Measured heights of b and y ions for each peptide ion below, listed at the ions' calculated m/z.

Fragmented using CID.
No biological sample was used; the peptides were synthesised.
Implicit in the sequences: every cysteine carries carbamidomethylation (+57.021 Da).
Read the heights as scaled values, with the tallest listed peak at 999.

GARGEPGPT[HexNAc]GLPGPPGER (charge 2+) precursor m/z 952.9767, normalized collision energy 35
285.1670 = 30 b3+
342.1884 = 40 b4+
458.2358 = 20 y4+
471.2310 = 539 b5+
555.2885 = 90 y5+
612.3100 = 30 y6+
625.3052 = 40 b7+
709.3628 = 519 y7+
822.4468 = 70 y8+
879.4683 = 100 y9+
888.9474 = 50 y16++
1026.4851 = 20 b9+
1083.5065 = 40 b10+
1196.5906 = 150 b11+
1280.6481 = 70 y11+
1293.6433 = 10 b12+
1337.6696 = 30 y12+
1350.6648 = 90 b13+
1434.7223 = 999 y13+
1447.7175 = 10 b14+
1563.7649 = 20 y14+
1601.7919 = 10 b16+
1620.7864 = 150 y15+
1730.8344 = 230 b17+

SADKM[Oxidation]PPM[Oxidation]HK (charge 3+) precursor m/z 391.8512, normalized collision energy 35
147.1128 = 25 y1+
159.0764 = 150 b2+
274.1034 = 100 b3+
275.1205 = 50 b5++
313.1600 = 150 y5++
372.1733 = 75 b7++
386.6777 = 75 y6++
402.1983 = 50 b4+
431.2071 = 50 y3+
450.7251 = 150 y7++
508.2386 = 999 y8++
514.2204 = 100 b9++
528.2599 = 75 y4+
543.7571 = 150 y9++
549.2337 = 75 b5+
625.3126 = 125 y5+
772.3480 = 50 y6+

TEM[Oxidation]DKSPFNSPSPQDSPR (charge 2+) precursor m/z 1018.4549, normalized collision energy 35
359.2037 = 380 y3+
378.1329 = 20 b3+
474.2307 = 30 y4+
493.1599 = 80 b4+
602.2892 = 10 y5+
621.2549 = 100 b5+
664.8151 = 50 y12++
699.3420 = 240 y6+
708.2869 = 260 b6+
772.3786 = 559 y14++
786.3741 = 50 y7+
805.3397 = 20 b7+
829.8921 = 90 y15++
883.4268 = 539 y8+
903.4098 = 250 y16++
931.3991 = 10 b17++
952.4081 = 80 b8+
967.9311 = 20 y17++
970.4589 = 410 y9+
1066.4509 = 100 b9+
1084.5018 = 160 y10+
1153.4830 = 90 b10+
1231.5702 = 40 y11+
1328.6229 = 999 y12+
1337.5677 = 50 b12+
1415.6550 = 519 y13+
1543.7500 = 30 y14+
1562.6792 = 10 b14+
1677.7061 = 340 b15+
1764.7382 = 20 b16+

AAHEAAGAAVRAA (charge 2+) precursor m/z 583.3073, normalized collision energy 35
280.1404 = 110 b3+
317.1932 = 90 y3+
409.1830 = 180 b4+
416.2616 = 80 y4+
480.2201 = 220 b5+
487.2987 = 120 y5+
503.2649 = 250 b11++
512.2701 = 999 y11++
538.7834 = 250 b12++
547.7887 = 80 y12++
551.2573 = 440 b6+
558.3358 = 110 y6+
608.2787 = 80 b7+
615.3573 = 430 y7+
679.3158 = 110 b8+
686.3944 = 310 y8+
750.3529 = 90 b9+
757.4315 = 390 y9+
849.4213 = 100 b10+
886.4741 = 280 y10+

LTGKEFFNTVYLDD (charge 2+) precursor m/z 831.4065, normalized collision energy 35
249.0717 = 90 y2+
362.1558 = 130 y3+
400.2554 = 40 b4+
469.2425 = 10 b8++
525.2191 = 490 y4+
529.2980 = 60 b5+
569.3006 = 60 b10++
624.2875 = 110 y5+
650.8323 = 260 b11++
676.3665 = 210 b6+
695.8299 = 30 y11++
707.3743 = 290 b12++
724.3406 = 90 y12++
725.3352 = 120 y6+
764.8878 = 819 b13++
774.8644 = 90 y13++
823.4349 = 140 b7+
839.3781 = 10 y7+
937.4778 = 170 b8+
986.4465 = 110 y8+
1038.5255 = 140 b9+
1133.5150 = 40 y9+
1137.5939 = 999 b10+
1262.5576 = 20 y10+
1300.6572 = 310 b11+
1413.7413 = 60 b12+
1447.6740 = 30 y12+

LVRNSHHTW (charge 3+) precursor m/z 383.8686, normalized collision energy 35
185.1341 = 118 b3++
205.0972 = 196 y1+
213.1598 = 39 b2+
306.1448 = 999 y2+
334.1510 = 39 y5++
354.2010 = 59 b6++
369.2609 = 607 b3+
422.7305 = 431 b7++
443.2037 = 39 y3+
469.2230 = 333 y7++
473.2543 = 744 b8++
518.7572 = 353 y8++
580.2626 = 20 y4+
707.3947 = 118 b6+

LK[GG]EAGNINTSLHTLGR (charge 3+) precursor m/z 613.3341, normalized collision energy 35
175.1190 = 10 y1+
232.1404 = 60 y2+
243.1396 = 70 b3++
292.1692 = 80 y5++
345.2245 = 60 y3+
348.7112 = 40 y6++
356.2292 = 280 b2+
392.2272 = 40 y7++
420.7323 = 30 b7++
442.7511 = 110 y8++
446.2722 = 220 y4+
477.7538 = 30 b8++
485.2718 = 250 b3+
499.7725 = 200 y9++
528.2776 = 130 b9++
556.3090 = 420 b4+
571.7936 = 70 b10++
583.3311 = 410 y5+
628.3357 = 20 b11++
641.8467 = 190 y12++
677.3653 = 599 y13++
696.4152 = 210 y6+
727.3734 = 140 b6+
741.8866 = 999 y14++
747.3890 = 50 b13++
783.4471 = 200 y7+
803.9310 = 30 b14++
832.4418 = 30 b15++
840.4574 = 110 b7+
862.9556 = 90 y15++
884.4948 = 120 y8+
954.5003 = 40 b8+
998.5378 = 150 y9+
1055.5480 = 20 b9+
1111.6218 = 20 y10+
1142.5801 = 20 b10+
1255.6641 = 20 b11+